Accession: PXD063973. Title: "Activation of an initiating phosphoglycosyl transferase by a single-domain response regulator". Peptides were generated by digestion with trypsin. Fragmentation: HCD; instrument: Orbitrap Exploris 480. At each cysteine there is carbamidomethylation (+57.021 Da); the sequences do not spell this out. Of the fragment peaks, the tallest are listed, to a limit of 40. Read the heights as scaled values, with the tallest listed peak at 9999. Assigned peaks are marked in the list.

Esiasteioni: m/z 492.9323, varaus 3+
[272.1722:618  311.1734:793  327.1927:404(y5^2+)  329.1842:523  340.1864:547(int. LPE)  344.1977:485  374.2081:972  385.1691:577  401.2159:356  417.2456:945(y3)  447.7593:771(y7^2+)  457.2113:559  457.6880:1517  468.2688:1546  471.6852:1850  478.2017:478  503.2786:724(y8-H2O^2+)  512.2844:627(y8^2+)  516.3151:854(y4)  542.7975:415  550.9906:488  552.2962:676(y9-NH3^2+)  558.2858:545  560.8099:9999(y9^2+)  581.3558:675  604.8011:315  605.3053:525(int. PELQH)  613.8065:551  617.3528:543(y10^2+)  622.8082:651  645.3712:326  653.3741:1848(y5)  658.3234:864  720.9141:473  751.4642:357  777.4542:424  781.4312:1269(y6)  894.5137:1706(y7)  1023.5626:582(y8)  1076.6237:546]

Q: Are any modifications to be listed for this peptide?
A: None to report.

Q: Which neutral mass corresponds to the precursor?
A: In daltons, 1475.775, from (m/z − 1.00728) × 3.

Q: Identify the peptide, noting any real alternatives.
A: {"GDALPELQHVLER": 0.99}